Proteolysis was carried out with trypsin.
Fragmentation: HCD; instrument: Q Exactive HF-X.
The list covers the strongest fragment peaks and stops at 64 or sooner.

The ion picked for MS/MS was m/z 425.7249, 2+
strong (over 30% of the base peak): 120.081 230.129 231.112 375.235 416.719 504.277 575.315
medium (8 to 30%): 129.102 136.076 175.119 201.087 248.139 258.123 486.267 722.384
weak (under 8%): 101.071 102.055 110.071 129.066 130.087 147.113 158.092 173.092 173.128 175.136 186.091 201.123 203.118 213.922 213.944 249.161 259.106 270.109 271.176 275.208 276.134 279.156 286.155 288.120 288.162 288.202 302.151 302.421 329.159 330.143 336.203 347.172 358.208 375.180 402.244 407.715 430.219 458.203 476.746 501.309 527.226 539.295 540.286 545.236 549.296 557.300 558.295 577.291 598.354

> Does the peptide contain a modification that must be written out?
No, nothing to report.

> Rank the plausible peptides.
QFAESLR (99%)

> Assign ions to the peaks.
a1 = 101.071, imm E = 102.055, imm F = 120.081, y1-NH3 = 158.092, int. AE-CO = 173.092, int. SL-CO = 173.128, y1 = 175.119, int. AE = 201.087, int. SL = 201.123, a2 = 248.139, b2-H2O = 258.123, b2-NH3 = 259.106, int. AES-H2O = 270.109, y2-NH3 = 271.176, b2 = 276.134, y5-H2O(2+) = 279.156, int. AES = 288.120, y5(2+) = 288.162, y2 = 288.202, b3-H2O = 329.159, b3-NH3 = 330.143, b3 = 347.172, y3-NH3 = 358.208, y3 = 375.235, prec-H2O(2+) = 416.719, b4-H2O = 458.203, y4-H2O = 486.267, y4 = 504.277, b5-H2O = 545.236, y5-H2O = 557.300, y5 = 575.315, y6 = 722.384

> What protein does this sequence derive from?
Complement C4-A (C4A, P0C0L4), residues 737 to 743; number of other genes with the same peptide: 1.